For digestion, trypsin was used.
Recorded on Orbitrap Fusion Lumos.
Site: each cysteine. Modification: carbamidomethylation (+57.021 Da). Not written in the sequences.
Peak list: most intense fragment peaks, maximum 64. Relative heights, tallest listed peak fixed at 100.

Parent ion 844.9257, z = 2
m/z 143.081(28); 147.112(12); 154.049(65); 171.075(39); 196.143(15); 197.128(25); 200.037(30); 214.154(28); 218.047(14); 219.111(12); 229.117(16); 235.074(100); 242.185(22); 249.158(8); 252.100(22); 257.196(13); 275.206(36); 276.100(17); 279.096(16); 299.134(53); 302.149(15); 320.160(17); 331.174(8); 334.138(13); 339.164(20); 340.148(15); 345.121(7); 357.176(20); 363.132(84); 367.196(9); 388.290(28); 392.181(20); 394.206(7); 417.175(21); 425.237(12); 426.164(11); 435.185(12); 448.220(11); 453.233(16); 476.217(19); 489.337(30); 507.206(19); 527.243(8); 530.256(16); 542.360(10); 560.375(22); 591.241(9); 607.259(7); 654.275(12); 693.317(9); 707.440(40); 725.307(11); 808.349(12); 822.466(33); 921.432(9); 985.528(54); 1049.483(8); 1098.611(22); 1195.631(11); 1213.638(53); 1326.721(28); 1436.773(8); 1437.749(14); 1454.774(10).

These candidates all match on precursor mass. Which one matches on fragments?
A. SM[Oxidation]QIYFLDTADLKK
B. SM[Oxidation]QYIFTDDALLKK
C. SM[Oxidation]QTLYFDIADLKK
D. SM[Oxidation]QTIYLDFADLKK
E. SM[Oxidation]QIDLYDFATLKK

SM[Oxidation]QIDLYDFATLKK, option E. A count of matched b and y ions gives 9 for A, 7 for B, 7 for C, 7 for D and 16 for E.

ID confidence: 99%
Matched peaks:
b2 235.074
b3 363.132
y8 985.528
b3-CH4SO 299.134
y10 1213.638
y6 707.440
b2-CH4SO 171.075
y2 275.206
y7 822.466
y4 489.337
y11 1326.721
y3 388.290
y5 560.375
LK internal 242.185
y9 1098.611
DLY internal 392.181
QID internal 357.176
DLYD internal 507.206
b4 476.217
M[Oxidation]Q internal 276.100
FAT internal 320.160
ID internal 229.117
YD internal 279.096
FAT-H2O internal 302.149
y12-NH3 1437.749
y2-H2O 257.196
DFA internal 334.138
y1 147.112
DFAT internal 435.185
FA internal 219.111
YDF internal 426.164
a4 448.220
y10-H2O 1195.631
y12 1454.774
y5-H2O 542.360
b5 591.241
y12-H2O 1436.773
b5-CH4SO 527.243
b3-H2O 345.121